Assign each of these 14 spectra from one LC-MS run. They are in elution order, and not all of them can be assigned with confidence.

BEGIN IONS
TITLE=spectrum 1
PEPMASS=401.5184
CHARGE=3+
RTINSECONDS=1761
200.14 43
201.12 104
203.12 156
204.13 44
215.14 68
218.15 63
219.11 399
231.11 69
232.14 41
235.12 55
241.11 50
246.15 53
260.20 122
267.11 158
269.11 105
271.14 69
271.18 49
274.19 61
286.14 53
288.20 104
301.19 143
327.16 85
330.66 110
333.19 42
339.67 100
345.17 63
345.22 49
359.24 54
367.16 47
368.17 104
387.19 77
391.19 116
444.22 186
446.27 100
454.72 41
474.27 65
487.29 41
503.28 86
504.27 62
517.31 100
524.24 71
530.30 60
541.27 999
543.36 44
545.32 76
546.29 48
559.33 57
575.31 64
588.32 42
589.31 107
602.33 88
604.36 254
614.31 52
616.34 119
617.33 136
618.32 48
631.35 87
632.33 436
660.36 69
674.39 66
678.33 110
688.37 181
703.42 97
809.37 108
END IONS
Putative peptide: YMVMHPGPDR (99%)
Mass error: -3.2 ppm; Explained intensity: 31%; Backbone bonds with an ion: 6 of 9; Stretches of unproven order: Y1-M2, P8-R10
Assignments: 541.27 is y5, 444.22 is y4, 267.11 is a2, 678.33 is y6, 330.66 is y6-H2O^2, 809.37 is y7, 368.17 is internal VMH, 339.67 is y6^2, 387.19 is y3, 524.24 is y5-NH3, 271.14 is y5^2, 367.16 is internal PGPD, 454.72 is y8^2

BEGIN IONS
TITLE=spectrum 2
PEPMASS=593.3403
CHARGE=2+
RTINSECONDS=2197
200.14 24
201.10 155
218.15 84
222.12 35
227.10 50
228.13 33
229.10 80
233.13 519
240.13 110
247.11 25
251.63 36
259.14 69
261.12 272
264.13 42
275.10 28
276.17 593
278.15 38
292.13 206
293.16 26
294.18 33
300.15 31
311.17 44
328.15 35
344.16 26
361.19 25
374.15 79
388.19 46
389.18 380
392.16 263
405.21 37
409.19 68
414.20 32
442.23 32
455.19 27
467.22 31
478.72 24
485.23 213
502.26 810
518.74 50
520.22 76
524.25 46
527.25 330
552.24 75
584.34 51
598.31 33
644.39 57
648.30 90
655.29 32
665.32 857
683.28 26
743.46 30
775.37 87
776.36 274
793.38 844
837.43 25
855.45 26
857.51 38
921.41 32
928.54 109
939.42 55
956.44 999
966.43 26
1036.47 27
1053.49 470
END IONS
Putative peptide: EKANVEALIAK (90%)
Mass error: -8.8 ppm; Explained intensity: 6%; Backbone bonds with an ion: 6 of 10; Stretches of unproven order: E1-K2, E6-L8, A10-K11
Assignments: 240.13 is b2-H2O, 928.54 is y9, 218.15 is y2, 644.39 is y6, 584.34 is precursor-H2O^2, 311.17 is b3-H2O, 857.51 is y8, 743.46 is y7, 855.45 is b8, 837.43 is b8-H2O, 200.14 is y2-H2O

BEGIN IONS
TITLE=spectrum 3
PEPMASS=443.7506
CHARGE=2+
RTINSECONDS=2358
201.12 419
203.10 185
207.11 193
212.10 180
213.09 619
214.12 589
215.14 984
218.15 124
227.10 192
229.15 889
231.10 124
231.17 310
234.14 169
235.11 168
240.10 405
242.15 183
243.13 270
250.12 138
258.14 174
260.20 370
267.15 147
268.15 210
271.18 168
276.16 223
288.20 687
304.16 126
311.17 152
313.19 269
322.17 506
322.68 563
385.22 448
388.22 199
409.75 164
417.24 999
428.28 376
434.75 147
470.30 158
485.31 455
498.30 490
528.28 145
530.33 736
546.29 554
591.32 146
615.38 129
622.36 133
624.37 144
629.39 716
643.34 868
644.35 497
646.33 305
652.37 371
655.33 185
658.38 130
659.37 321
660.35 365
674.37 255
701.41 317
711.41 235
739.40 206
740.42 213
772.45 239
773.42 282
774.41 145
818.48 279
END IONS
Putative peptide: none found

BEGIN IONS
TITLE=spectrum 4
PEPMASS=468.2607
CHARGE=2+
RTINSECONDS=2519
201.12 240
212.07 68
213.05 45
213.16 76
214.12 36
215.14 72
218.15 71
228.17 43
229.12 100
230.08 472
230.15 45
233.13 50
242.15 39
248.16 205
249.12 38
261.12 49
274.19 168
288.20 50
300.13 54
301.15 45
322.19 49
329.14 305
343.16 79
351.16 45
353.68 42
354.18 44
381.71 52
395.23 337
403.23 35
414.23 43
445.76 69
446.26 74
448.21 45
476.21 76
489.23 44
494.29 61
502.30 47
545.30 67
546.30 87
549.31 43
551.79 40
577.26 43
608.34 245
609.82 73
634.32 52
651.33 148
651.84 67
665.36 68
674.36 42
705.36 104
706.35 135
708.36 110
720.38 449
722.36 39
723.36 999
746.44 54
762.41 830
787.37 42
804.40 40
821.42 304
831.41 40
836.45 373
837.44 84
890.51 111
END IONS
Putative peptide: no peptide assigned

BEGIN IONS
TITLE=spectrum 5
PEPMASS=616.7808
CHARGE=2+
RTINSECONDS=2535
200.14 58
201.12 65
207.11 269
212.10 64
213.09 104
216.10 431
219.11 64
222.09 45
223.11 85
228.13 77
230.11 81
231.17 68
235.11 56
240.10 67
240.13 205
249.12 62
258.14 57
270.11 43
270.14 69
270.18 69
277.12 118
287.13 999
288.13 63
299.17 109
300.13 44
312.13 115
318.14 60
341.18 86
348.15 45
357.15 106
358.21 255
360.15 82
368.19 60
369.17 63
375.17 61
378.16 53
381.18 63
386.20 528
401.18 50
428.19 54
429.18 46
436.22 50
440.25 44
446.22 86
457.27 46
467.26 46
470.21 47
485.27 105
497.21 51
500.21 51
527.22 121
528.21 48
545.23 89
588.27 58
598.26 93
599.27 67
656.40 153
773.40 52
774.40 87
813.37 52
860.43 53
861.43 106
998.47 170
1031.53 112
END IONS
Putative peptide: AYGGAYDVMASK (45%)
Assignments: 207.11 is a2, 998.47 is y10, 235.11 is b2, 813.37 is y7, 436.22 is y4

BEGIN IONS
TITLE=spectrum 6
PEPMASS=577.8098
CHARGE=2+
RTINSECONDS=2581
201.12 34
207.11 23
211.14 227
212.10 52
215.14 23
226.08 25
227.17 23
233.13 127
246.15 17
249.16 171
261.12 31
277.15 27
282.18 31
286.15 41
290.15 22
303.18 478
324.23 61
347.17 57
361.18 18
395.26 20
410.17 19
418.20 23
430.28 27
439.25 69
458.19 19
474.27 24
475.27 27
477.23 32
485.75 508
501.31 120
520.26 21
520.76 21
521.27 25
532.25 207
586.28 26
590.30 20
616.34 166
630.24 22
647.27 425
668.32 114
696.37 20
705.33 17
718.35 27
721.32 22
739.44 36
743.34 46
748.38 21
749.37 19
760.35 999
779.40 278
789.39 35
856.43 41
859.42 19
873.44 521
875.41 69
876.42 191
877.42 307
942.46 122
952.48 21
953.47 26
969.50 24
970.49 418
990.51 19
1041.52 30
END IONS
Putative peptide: LAPLLDNDQR (99%)
Mass error: -3.5 ppm; Explained intensity: 64%; Backbone bonds with an ion: 8 of 9; Stretches of unproven order: Q9-R10
Assignments: 760.35 is y6, 873.44 is y7, 485.75 is y8^2, 303.18 is y2, 647.27 is y5, 970.49 is y8, 211.14 is internal PL, 532.25 is y4, 668.32 is internal PLLDND, 439.25 is internal PLLD, 324.23 is internal PLL, 286.15 is y2-NH3, 477.23 is y8-NH3^2, 282.18 is b3, 1041.52 is y9, 521.27 is y9^2, 227.17 is internal LL, 418.20 is y3, 630.24 is y5-NH3, 952.48 is y8-H2O, 395.26 is b4, 458.19 is internal LDND

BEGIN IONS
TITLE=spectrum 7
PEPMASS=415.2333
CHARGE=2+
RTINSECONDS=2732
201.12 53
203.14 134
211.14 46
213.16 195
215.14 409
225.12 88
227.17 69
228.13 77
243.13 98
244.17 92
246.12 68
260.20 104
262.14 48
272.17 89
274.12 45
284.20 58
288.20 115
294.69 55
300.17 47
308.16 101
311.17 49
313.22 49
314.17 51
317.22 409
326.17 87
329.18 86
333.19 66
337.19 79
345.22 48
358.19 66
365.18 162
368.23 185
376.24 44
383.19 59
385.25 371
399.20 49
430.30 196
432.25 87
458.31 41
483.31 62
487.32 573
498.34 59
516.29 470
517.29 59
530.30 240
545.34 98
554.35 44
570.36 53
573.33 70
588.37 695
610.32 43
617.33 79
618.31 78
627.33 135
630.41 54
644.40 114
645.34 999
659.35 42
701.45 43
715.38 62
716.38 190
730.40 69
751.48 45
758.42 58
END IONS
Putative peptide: none found

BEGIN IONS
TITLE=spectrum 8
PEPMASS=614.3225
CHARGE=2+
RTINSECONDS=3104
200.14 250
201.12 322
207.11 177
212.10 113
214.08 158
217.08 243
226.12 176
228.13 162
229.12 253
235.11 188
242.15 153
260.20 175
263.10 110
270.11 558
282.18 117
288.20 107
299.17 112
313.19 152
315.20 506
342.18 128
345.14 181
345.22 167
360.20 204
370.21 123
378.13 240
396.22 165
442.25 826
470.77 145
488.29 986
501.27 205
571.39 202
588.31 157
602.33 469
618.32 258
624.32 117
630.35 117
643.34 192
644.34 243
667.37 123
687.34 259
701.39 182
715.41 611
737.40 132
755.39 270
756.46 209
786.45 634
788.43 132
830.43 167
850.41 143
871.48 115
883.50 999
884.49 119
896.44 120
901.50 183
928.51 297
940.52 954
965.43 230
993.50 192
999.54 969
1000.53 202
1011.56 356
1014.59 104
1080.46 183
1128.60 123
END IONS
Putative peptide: DTAGPALNPMIK (99%)
Mass error: -2.0 ppm; Explained intensity: 49%; Backbone bonds with an ion: 8 of 11; Stretches of unproven order: D1-T2, P9-M10, I11-K12
Assignments: 883.50 is y8, 488.29 is y4, 940.52 is y9, 442.25 is y8^2, 786.45 is y7, 715.41 is y6, 270.11 is b3-H2O, 602.33 is y5, 1011.56 is y10, 200.14 is internal LN-CO, 217.08 is b2, 345.14 is b4, 226.12 is internal AGP, 260.20 is y2, 396.22 is internal PALN, 228.13 is internal LN, 470.77 is y9^2, 342.18 is internal PMI, 282.18 is internal PAL, 624.32 is internal PALNPM, 212.10 is internal NP, 299.17 is internal ALN

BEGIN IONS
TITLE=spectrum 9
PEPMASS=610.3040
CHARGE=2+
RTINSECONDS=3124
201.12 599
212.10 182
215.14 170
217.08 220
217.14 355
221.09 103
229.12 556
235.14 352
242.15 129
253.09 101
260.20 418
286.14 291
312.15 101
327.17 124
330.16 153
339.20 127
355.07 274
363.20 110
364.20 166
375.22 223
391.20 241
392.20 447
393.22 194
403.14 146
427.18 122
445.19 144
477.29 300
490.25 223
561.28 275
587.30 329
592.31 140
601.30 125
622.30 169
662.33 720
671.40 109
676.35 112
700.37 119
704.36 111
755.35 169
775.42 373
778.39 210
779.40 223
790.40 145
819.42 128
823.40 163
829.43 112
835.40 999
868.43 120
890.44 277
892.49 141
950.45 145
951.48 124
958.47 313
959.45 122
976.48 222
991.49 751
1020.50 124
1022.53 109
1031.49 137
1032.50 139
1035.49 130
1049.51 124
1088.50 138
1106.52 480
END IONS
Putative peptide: LDTDLSAEDLK (98%)
Mass error: -3.7 ppm; Explained intensity: 36%; Backbone bonds with an ion: 7 of 10; Stretches of unproven order: S6-E8, L10-K11
Assignments: 991.49 is y9, 662.33 is y6, 201.12 is a2, 229.12 is b2, 1106.52 is y10, 260.20 is y2, 775.42 is y7, 890.44 is y8, 375.22 is y3, 330.16 is b3, 403.14 is internal SAED, 445.19 is b4, 1088.50 is y10-H2O, 601.30 is precursor-H2O^2, 427.18 is b4-H2O, 312.15 is b3-H2O

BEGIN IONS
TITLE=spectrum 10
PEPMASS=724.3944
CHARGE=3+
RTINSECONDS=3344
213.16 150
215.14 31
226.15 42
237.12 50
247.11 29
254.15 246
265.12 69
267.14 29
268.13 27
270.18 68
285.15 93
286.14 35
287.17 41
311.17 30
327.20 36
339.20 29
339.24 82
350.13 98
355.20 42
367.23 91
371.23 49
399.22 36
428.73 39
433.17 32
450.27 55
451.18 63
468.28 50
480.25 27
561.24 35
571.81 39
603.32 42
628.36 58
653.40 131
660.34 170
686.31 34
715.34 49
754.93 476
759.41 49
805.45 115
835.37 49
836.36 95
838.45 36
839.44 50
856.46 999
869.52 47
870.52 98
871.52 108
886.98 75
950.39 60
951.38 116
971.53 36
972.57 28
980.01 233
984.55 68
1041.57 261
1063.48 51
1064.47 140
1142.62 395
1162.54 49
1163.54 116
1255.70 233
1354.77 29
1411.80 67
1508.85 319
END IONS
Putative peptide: LVGEYTPGVITGKPVGGGGSLGR (99%)
Mass error: -6.1 ppm; Explained intensity: 75%; Backbone bonds with an ion: 15 of 22; Stretches of unproven order: L1-V2, G17-R23
Assignments: 856.46 is y10, 754.93 is y17^2, 1142.62 is y13, 1508.85 is y17, 1041.57 is y12, 254.15 is internal PGV, 980.01 is y21^2, 1255.70 is y14, 660.34 is y8, 213.16 is b2, 805.45 is y18^2, 350.13 is internal GEY, 367.23 is internal PGVI, 886.98 is y19^2, 265.12 is internal YT, 984.55 is y11, 270.18 is b3, 1411.80 is y16, 451.18 is internal GEYT, 628.36 is y14^2, 839.44 is y10-NH3, 237.12 is internal YT-CO, 468.28 is internal PGVIT, 371.23 is a4, 759.41 is y9, 603.32 is y7, 355.20 is internal TPGV, 226.15 is internal KP, 287.17 is internal TGK, 428.73 is y10^2, 571.81 is y13^2, 399.22 is b4, 838.45 is y10-H2O, 286.14 is internal VGE, 215.14 is internal IT, 311.17 is internal PVGG, 247.11 is internal YT-H2O, 1354.77 is y15, 268.13 is internal VGE-H2O

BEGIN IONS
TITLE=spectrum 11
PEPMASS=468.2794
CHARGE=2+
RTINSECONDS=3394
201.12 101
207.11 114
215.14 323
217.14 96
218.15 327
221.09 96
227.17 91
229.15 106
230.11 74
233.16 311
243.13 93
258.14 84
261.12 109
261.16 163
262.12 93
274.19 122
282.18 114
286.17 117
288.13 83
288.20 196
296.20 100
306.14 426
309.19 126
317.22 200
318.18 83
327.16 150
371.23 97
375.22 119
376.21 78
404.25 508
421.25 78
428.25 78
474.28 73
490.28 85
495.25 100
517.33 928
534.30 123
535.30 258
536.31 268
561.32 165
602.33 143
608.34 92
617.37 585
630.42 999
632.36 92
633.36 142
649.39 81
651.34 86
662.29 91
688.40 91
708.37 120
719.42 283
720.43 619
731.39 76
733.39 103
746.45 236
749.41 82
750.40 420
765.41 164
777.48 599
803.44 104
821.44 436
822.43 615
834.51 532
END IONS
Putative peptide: TGFLLSVAK (99%)
Mass error: -4.8 ppm; Explained intensity: 36%; Backbone bonds with an ion: 7 of 8; Stretches of unproven order: A8-K9
Assignments: 630.42 is y6, 517.33 is y5, 777.48 is y7, 834.51 is y8, 404.25 is y4, 306.14 is b3, 218.15 is y2, 317.22 is y3, 201.12 is y2-NH3, 371.23 is internal LSVA, 258.14 is internal SVA, 318.18 is internal GFL, 288.13 is b3-H2O

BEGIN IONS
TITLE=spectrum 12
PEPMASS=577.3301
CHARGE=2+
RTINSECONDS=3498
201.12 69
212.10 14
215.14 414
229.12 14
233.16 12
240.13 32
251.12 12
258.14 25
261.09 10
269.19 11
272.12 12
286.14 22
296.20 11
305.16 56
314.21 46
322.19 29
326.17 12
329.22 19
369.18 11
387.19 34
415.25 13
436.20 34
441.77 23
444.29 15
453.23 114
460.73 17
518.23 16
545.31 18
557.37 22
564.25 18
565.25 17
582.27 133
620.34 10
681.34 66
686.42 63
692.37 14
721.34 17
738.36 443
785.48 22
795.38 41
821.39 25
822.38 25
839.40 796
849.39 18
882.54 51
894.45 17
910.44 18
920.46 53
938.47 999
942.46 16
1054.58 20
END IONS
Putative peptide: VGDPVEIVGLR (90%)
Mass error: -4.0 ppm; Explained intensity: 6%; Backbone bonds with an ion: 6 of 10; Stretches of unproven order: G2-D3, V8-R11
Assignments: 686.42 is y6, 882.54 is y8, 441.77 is y8^2, 785.48 is y7, 557.37 is y5, 1054.58 is y10, 444.29 is y4, 692.37 is b7-H2O, 272.12 is b3, 369.18 is b4

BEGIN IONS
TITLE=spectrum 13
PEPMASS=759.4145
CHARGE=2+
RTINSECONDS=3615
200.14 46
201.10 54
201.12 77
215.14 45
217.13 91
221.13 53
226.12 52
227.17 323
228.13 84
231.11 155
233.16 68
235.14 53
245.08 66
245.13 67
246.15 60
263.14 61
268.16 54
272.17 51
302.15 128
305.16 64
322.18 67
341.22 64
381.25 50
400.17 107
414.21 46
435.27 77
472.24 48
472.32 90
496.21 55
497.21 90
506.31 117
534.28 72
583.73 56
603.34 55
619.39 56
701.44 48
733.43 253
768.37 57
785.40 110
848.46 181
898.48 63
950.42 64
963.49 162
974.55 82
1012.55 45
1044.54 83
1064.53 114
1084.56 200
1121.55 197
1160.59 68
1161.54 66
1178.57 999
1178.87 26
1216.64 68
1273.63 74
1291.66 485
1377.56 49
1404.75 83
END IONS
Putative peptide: none found

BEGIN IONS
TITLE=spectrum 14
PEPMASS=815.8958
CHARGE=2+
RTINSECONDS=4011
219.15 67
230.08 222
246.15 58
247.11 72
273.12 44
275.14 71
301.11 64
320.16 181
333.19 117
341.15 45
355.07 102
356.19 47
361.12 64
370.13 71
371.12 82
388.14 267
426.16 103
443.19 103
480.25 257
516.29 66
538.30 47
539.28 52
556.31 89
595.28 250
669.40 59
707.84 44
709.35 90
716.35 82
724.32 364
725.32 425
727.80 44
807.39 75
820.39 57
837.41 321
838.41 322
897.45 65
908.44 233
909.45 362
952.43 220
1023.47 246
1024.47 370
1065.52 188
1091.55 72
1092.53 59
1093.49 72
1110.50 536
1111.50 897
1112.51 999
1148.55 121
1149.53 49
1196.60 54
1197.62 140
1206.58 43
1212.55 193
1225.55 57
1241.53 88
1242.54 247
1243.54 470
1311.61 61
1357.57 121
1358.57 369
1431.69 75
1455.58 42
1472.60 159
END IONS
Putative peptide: TAFVM(+15.99)LDQANDYVK (90%)
Mass error: +3.8 ppm; Explained intensity: 16%; Backbone bonds with an ion: 6 of 13; Stretches of unproven order: T1-F3, A9-K14
Assignments: 838.41 is y7 iso1, 837.41 is y7, 952.43 is y8, 1212.55 is y10, 1065.52 is y9, 320.16 is b3, 1148.55 is y10-CH4SO, 709.35 is y6, 1311.61 is y11, 820.39 is y7-NH3

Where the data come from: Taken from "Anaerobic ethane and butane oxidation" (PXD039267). Sample details: organism: enrichment culture dominated by Candidatus Alkanivorans nitratireducens; material: enrichment culture cells; treatment: butane and nitrate; time: Phase 1 (nitrate reduction); setting: anaerobic bioreactor. Protein digestion was performed with trypsin. Fragmentation: HCD; instrument: Q Exactive.